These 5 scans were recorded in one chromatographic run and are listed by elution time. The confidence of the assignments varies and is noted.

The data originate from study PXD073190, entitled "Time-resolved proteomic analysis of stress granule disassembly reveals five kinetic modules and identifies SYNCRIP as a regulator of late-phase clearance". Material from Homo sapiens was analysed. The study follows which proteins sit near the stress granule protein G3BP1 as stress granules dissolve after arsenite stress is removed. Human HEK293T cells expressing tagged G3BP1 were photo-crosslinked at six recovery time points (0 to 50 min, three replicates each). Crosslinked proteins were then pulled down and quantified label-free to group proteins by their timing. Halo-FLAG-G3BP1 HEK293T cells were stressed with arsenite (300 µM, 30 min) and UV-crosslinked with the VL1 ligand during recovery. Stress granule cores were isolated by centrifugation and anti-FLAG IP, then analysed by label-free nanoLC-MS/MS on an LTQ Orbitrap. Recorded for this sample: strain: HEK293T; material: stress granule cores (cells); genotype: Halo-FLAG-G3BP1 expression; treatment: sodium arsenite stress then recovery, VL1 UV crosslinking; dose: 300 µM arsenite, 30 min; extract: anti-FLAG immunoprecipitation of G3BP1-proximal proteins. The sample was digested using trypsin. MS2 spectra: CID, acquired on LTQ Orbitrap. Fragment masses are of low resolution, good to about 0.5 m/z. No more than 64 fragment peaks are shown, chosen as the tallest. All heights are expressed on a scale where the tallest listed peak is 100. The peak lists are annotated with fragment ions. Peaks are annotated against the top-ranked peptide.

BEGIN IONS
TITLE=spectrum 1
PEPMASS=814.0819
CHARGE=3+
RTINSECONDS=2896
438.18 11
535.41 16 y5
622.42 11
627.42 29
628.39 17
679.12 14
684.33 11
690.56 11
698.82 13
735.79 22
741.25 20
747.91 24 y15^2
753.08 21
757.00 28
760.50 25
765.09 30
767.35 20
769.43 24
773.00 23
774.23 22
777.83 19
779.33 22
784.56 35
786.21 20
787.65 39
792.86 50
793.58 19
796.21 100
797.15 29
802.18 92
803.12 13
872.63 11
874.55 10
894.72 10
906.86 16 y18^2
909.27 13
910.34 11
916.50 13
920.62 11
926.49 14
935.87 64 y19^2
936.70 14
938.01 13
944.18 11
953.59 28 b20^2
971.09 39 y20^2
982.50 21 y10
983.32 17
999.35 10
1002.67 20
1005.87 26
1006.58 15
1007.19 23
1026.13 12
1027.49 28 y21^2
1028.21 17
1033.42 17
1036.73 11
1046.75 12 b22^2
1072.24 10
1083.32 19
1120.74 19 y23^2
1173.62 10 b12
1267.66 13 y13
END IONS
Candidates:
#1 ISSVLAGGSC[Propionamide]RAPSTYGGGLSVSSR [35%]

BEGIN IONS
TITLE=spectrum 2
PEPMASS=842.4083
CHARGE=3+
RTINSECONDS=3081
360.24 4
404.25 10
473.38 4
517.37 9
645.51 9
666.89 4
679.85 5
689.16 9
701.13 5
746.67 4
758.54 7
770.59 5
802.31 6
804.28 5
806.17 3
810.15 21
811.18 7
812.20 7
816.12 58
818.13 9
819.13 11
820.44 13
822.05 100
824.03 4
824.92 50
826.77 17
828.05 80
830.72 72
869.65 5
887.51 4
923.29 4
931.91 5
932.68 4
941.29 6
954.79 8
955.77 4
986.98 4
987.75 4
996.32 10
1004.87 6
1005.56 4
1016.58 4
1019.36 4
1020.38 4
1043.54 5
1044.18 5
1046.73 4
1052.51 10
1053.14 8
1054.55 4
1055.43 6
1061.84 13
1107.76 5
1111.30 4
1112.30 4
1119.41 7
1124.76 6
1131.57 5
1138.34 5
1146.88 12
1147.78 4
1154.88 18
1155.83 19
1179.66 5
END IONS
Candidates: no confident match

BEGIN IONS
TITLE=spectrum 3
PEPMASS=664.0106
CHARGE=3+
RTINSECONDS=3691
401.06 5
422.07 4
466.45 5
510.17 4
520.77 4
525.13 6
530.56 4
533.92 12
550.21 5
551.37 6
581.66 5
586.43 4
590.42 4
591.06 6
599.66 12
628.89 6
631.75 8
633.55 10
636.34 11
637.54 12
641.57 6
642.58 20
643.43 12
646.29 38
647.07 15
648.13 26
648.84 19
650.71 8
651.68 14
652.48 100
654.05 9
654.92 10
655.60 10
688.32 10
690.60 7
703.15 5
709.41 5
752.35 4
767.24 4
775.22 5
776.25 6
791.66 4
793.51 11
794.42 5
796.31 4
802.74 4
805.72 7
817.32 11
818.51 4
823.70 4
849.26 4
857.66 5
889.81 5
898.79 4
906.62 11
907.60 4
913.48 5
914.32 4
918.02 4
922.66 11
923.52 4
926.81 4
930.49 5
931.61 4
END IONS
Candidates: not identified

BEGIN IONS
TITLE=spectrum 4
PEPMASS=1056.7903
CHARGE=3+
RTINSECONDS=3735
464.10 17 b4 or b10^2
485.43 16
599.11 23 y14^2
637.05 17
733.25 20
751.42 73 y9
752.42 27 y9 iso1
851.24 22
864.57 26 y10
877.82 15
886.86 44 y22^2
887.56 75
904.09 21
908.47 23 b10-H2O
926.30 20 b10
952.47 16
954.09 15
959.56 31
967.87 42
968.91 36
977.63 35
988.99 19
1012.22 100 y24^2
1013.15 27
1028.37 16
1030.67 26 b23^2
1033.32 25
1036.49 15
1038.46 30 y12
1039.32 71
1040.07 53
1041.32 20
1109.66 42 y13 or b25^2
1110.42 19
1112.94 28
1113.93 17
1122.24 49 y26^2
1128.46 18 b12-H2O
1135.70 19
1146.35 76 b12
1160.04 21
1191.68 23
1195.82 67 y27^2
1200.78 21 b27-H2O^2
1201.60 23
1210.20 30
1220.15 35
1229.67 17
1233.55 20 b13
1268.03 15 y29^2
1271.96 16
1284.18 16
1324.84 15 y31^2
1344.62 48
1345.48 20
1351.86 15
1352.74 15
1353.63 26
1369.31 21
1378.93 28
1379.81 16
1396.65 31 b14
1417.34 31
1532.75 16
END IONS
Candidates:
#1 VC[Trioxidation]GRGGGGSFGYSYGGGSGGGFSASSLGGGFGGGSR [35%]

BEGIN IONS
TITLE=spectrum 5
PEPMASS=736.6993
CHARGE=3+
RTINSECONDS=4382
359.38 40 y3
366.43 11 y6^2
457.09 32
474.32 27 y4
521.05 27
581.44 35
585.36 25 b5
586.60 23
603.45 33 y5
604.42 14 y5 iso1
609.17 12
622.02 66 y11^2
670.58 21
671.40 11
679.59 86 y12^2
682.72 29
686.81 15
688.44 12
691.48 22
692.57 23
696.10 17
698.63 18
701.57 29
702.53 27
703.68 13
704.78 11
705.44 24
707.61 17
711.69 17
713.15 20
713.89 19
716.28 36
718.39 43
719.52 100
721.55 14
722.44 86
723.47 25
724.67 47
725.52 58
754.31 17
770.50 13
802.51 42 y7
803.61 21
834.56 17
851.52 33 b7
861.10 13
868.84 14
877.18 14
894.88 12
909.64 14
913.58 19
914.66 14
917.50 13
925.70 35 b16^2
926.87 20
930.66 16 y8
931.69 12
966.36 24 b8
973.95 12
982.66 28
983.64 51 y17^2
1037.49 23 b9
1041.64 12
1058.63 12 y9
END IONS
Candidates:
#1 NKLNDLEDALQQAKEDLAR, carrying an aluminium ion in place of three protons (+23.958 Da) at an undetermined site [90%]